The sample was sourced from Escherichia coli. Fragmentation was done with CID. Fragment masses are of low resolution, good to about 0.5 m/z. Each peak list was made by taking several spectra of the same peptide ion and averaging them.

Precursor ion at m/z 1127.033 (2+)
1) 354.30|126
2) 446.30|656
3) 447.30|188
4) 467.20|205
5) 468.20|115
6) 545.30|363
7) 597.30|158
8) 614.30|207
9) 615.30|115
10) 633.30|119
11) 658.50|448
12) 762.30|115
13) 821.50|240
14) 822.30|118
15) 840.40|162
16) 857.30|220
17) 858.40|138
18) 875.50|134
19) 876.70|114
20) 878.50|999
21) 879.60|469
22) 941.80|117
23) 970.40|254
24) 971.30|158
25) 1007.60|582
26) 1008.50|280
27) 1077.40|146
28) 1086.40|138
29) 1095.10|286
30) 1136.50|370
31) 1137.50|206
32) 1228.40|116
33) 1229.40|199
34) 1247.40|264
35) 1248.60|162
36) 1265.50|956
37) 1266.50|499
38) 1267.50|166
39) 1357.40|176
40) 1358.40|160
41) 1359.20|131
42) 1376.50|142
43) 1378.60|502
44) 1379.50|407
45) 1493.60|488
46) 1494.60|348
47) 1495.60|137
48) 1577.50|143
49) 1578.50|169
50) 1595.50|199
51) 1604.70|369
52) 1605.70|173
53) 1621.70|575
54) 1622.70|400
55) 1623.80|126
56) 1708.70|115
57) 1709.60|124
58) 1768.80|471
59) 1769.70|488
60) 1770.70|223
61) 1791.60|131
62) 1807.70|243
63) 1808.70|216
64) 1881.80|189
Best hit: EGNALM[+15.9949]QDLEEEGYLVGLEK
Probability: 0.99
PTMs: oxidation on M6
Elemental formula: C96H153N23O37S
Calculated mass: 2252.0518 Da
Matched intensity: 78%
Cleavages seen: 13 of 19
Protein match: Probable protein adenylyltransferase Fic (fic, P20605)
Position in protein: 98-117
Species: Escherichia coli
Residues the ladder does not order: E1-A4, G17-K20
Annotated peaks:
1) 354.30|126 [b4-H2O]
2) 446.30|656 [y4]
3) 447.30|188 [y4 13C]
4) 467.20|205 [b5-H2O]
5) 468.20|115 [?]
6) 545.30|363 [y5]
7) 597.30|158 [?]
8) 614.30|207 [b6-H2O]
9) 615.30|115 [?]
10) 633.30|119 [y11 2+]
11) 658.50|448 [y6]
12) 762.30|115 [?]
13) 821.50|240 [y7]
14) 822.30|118 [?]
15) 840.40|162 [?]
16) 857.30|220 [b8-H2O]
17) 858.40|138 [?]
18) 875.50|134 [b8]
19) 876.70|114 [?]
20) 878.50|999 [y8]
21) 879.60|469 [y8 13C]
22) 941.80|117 [y16 2+]
23) 970.40|254 [b9-H2O]
24) 971.30|158 [?]
25) 1007.60|582 [y9]
26) 1008.50|280 [y9 13C]
27) 1077.40|146 [?]
28) 1086.40|138 [?]
29) 1095.10|286 [?]
30) 1136.50|370 [y10]
31) 1137.50|206 [y10 13C]
32) 1228.40|116 [b11-H2O]
33) 1229.40|199 [b11-NH3]
34) 1247.40|264 [?]
35) 1248.60|162 [?]
36) 1265.50|956 [y11]
37) 1266.50|499 [y11 13C]
38) 1267.50|166 [?]
39) 1357.40|176 [b12-H2O]
40) 1358.40|160 [b12-H2O 13C]
41) 1359.20|131 [?]
42) 1376.50|142 [?]
43) 1378.60|502 [y12]
44) 1379.50|407 [y12 13C]
45) 1493.60|488 [y13]
46) 1494.60|348 [y13 13C]
47) 1495.60|137 [?]
48) 1577.50|143 [b14-H2O]
49) 1578.50|169 [b14-NH3]
50) 1595.50|199 [b14]
51) 1604.70|369 [?]
52) 1605.70|173 [?]
53) 1621.70|575 [y14]
54) 1622.70|400 [y14 13C]
55) 1623.80|126 [?]
56) 1708.70|115 [b15]
57) 1709.60|124 [b15 13C]
58) 1768.80|471 [y15]
59) 1769.70|488 [y15 13C]
60) 1770.70|223 [?]
61) 1791.60|131 [?]
62) 1807.70|243 [b16]
63) 1808.70|216 [b16 13C]
64) 1881.80|189 [y16]